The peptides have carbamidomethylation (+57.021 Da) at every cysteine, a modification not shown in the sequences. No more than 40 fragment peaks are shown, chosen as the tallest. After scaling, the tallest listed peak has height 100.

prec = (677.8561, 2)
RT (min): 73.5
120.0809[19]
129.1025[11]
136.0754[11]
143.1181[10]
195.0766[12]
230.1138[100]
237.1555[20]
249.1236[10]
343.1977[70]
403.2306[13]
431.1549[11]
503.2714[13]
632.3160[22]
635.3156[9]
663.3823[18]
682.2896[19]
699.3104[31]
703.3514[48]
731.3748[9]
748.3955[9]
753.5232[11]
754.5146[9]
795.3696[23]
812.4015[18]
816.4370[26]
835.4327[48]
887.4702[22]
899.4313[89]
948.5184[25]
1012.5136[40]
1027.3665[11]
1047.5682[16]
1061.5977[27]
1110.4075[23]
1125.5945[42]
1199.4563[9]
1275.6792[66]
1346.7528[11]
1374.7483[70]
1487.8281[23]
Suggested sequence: TQLISIFTEM[+15.9949]R
Estimated confidence: near certain
Mods: oxidation on M10
Share of listed intensity explained: 54%
Bonds covered: 5 of 10
From protein: Uncharacterized protein (CG2164, Q8IMJ2)
Location: 481-491
Organism: Drosophila melanogaster
Precursor neutral mass: 1353.698 Da
Interpreted peaks: 120.0809 imm F, 230.1138 b2, 249.1236 internal-FT, 343.1977 b3, 635.3156 y5-CH4SO, 682.2896 y5-NH3, 699.3104 y5, 748.3955 y6-CH4SO, 795.3696 y6-NH3, 812.4015 y6, 835.4327 y7-CH4SO, 899.4313 y7, 948.5184 y8-CH4SO, 1012.5136 y8, 1061.5977 y9-CH4SO, 1125.5945 y9

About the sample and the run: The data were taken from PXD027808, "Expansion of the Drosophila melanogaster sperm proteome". The sample derives from Drosophila melanogaster. Recorded for this sample: strain: w1118; material: sperm from seminal vesicles; time: 7 days old; medium: cornmeal medium. Digestion: trypsin. Acquisition was done on Q Exactive.